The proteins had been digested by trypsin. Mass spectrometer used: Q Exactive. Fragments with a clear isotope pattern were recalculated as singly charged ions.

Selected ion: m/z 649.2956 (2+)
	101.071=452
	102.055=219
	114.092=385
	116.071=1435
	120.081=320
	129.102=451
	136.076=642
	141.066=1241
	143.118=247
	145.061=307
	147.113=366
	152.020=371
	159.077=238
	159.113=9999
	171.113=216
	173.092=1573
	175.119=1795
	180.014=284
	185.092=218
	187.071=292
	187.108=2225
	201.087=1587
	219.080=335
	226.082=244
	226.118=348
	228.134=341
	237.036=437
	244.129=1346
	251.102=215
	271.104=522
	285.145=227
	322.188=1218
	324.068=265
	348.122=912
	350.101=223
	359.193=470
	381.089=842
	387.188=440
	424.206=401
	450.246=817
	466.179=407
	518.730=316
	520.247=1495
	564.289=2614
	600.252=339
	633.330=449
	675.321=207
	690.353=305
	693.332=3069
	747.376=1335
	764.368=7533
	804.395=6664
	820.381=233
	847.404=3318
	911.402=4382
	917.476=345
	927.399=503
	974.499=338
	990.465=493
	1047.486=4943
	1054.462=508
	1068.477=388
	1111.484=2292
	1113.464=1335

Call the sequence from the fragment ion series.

Precursor m/z = 649.2956, charge = 2+, neutral mass = 1296.577 Da.

y fragments, read from the C-terminus, starting with one water and one proton (19.018):
y1 175.119: +156.101 = R
y2 322.188: +147.069 = F
y3 450.246: +128.058 = Q
y4 564.289: +114.043 = N
y5 693.332: +129.043 = E
y6 764.368: +71.036 = A
y7 911.402: +147.034 = M(+15.99)
y8 1054.462: +143.060 = E(+14.02)
y9 1111.484: +57.022 = G
From: last y ion; to: whole peptide (MH+); difference: 186.10 = tentatively S + V, order unknown

b ladder, starting at 1.007 for a proton, read from the N-terminus:
b2 187.108: +186.101 = tentatively S + V, order unknown
b3 244.129: +57.021 = G
b4 387.188: +143.059 = E(+14.02)

Combined: [186.101]GE(me)M(ox)AENQFR. These steps give only the mass of each gap.

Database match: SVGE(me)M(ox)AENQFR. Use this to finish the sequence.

The gap of 186.101 is SV, calculated 186.100.
Total: 1296.577 Da calculated, 1296.577 Da from the precursor.

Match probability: 0.90
Fragment annotation:
175.12 → y1
322.19 → y2
450.25 → y3
564.29 → y4
693.33 → y5
764.37 → y6
911.40 → y7
1054.46 → y8
1111.48 → y9
187.11 → b2
244.13 → b3
387.19 → b4
675.32 → y5-H2O
847.40 → y7-CH4SO
990.47 → y8-CH4SO
518.73 → y8-H2O++
1047.49 → y9-CH4SO
226.12 → b3-H2O
159.11 → a2
359.19 → a4
173.09 → internal GE(me)-CO
201.09 → internal GE(me)
219.08 → internal M(ox)A
348.12 → internal GE(me)M(ox)
101.07 → Q immonium
102.06 → E immonium
120.08 → F immonium